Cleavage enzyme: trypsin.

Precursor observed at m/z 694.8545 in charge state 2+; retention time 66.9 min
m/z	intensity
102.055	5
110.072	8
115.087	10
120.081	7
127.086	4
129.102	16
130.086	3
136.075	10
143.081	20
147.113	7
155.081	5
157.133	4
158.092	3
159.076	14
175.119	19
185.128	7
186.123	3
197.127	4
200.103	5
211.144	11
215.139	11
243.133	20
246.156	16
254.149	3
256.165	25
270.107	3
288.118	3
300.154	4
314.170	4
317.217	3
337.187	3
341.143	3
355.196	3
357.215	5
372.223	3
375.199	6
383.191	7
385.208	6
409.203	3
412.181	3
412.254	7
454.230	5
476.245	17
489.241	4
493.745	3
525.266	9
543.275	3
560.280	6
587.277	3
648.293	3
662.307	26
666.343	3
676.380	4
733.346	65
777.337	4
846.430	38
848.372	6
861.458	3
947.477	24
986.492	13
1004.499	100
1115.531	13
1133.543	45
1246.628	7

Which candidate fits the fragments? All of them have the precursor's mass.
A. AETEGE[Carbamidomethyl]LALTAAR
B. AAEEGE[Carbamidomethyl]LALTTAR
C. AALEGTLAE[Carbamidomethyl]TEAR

C (AALEGTLAE[Carbamidomethyl]TEAR).

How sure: 90%
Fragment matches:
m/z 175.119: y1
m/z 246.156: y2
m/z 375.199: y3
m/z 476.245: y4
m/z 662.307: y5
m/z 733.346: y6
m/z 846.430: y7
m/z 947.477: y8
m/z 1004.499: y9
m/z 1133.543: y10
m/z 1246.628: y11
m/z 143.081: b2
m/z 256.165: b3
m/z 385.208: b4
m/z 543.275: b6
m/z 158.092: y1-NH3
m/z 986.492: y9-H2O
m/z 493.745: y9-H2O++
m/z 1115.531: y10-H2O
m/z 525.266: b6-H2O
m/z 115.087: a2
m/z 357.215: a4
m/z 157.133: int(AL-CO)
m/z 159.076: int(GT)
m/z 185.128: int(AL)
m/z 197.127: int(TL-H2O)
m/z 215.139: int(TL)
m/z 243.133: int(LE)
m/z 270.107: int(E[Carbamidomethyl]T-H2O)
m/z 288.118: int(E[Carbamidomethyl]T)
m/z 300.154: int(LEG)
m/z 314.170: int(ALE)
m/z 102.055: immonium E